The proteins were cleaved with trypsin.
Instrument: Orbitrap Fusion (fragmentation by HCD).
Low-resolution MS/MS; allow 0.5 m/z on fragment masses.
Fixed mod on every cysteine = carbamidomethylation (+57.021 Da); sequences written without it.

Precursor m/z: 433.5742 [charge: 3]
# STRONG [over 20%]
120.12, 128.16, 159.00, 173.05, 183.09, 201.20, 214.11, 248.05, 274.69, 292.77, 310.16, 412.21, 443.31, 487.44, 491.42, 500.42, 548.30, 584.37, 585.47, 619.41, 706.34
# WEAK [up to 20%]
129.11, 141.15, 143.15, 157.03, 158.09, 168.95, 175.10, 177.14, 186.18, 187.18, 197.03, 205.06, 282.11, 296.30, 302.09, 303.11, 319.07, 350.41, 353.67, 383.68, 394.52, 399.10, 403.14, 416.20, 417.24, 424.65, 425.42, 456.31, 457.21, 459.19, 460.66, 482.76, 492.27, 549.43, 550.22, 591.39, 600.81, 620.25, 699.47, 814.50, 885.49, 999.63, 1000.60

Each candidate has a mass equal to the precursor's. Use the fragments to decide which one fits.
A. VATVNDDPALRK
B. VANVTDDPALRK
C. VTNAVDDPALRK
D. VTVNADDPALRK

It is D, VTVNADDPALRK. b and y ions matched: 9 for A, 9 for B, 12 for C and 15 for D.

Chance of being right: 99%
Fragment matches: 173.05 -> a2, 201.20 -> b2, 292.77 -> y5++, 296.30 -> y8+++, 303.11 -> y2, 350.41 -> y6++, 416.20 -> y3, 443.31 -> y8++, 487.44 -> y4, 500.42 -> y9++, 584.37 -> y5, 585.47 -> y5 isotope, 600.81 -> y11++, 699.47 -> y6, 814.50 -> y7, 885.49 -> y8, 999.63 -> y9, 1000.60 -> y9 isotope